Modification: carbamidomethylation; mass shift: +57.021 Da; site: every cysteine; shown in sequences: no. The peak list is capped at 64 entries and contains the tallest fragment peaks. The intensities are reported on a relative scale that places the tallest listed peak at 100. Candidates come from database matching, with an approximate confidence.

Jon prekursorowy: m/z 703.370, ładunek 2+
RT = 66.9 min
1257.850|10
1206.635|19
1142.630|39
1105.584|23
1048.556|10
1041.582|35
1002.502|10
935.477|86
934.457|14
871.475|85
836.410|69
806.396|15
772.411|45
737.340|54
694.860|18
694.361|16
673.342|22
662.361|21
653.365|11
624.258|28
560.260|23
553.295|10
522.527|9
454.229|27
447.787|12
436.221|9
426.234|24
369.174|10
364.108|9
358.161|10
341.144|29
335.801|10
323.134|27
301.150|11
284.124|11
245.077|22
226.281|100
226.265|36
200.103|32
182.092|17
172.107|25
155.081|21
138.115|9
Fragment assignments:
624.258 → y5+
737.340 → y6+ +L
369.174 → y6++
836.410 → y7+ +V
935.477 → y8+ +V
1048.556 → y9+ +I
1105.584 → y10+ +G
553.295 → y10++
1206.635 → y11+ +T
200.103 → b2+ +QA
301.150 → b3+ +T
560.260 → y5-CH4SO+
673.342 → y6-CH4SO+
772.411 → y7-CH4SO+
871.475 → y8-CH4SO+
1041.582 → y10-CH4SO+
1142.630 → y11-CH4SO+
182.092 → b2-H2O+
284.124 → b3-NH3+
341.144 → b4-NH3+
454.229 → b5-NH3+
172.107 → a2+
694.361 → prec-H2O++
694.860 → prec-H2O++ 13C
Sequence: QATGIVVLAM[+15.9949]CAR (99%)
Elemental formula: C58H104N18O18S2; Backbone bonds with an ion: 7 of 12; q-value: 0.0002; Order taken from the database: Q1-A2, A9-R13

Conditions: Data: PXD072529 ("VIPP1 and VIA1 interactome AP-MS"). The study's record names Synechocystis sp. PCC 6803 and Chlamydomonas reinhardtii. The sample: extract: co-immunoprecipitation eluate, in-gel trypsin digest. The proteins were cleaved with trypsin. Note that fragmentation was by HCD.